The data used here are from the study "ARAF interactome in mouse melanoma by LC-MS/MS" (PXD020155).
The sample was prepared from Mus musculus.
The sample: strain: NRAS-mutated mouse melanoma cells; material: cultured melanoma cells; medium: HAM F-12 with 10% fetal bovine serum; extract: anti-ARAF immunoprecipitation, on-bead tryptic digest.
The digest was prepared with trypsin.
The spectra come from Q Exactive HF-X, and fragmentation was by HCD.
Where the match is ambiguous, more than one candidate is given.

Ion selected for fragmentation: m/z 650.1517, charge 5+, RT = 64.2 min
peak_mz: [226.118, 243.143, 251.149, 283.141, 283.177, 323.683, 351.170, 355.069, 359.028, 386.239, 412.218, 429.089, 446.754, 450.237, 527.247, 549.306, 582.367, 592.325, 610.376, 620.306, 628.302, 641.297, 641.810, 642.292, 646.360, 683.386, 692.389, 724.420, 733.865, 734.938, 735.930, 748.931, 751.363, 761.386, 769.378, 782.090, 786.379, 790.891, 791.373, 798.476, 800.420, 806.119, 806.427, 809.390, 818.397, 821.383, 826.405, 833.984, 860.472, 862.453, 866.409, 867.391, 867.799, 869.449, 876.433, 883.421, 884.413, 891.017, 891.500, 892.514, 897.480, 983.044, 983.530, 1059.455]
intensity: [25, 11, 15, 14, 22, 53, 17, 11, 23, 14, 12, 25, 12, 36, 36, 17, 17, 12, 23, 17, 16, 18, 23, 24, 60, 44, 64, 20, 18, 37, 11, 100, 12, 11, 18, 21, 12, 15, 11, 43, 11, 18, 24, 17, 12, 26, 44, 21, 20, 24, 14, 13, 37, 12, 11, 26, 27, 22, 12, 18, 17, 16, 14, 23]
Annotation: {"351.170": "y(3) +M[Oxidation]GK", "450.237": "y(4) +V", "549.306": "y(5) +V", "646.360": "y(6) +P", "323.683": "y(6)++", "761.386": "y(7) +D", "733.865": "y(14)++", "790.891": "y(15)++ +N", "826.405": "y(16)++ +A", "592.325": "b(10)++", "692.389": "b(12)++ +LS", "748.931": "b(13)++ +L", "833.984": "b(15)++ +VA", "983.044": "b(18)++ +NPS", "782.090": "b(21)+++ +HLE", "867.799": "b(24)+++ +AAD", "386.239": "y(4)-CH4SO", "683.386": "b(12)-H2O++", "251.149": "int HL", "283.141": "int ANP"}
First choice: INRVTDRNITLSLVANPSHLEAADPVVM[Oxidation]GK
P(correct): 0.90
PTMs: oxidation on M28
Elemental formula: C139H236N42O45S
Monoisotopic mass: 3245.7190 Da
Mass error: +0.9 ppm
Bond coverage: 13 of 29
Protein: 2-oxoglutarate dehydrogenase complex component E1 (Ogdh, Q60597)
Protein positions: 358-387
Species: Mus musculus
Residues the ladder does not order: I1-T10, L11-S12, P17-S18, H19-E21, M28-K30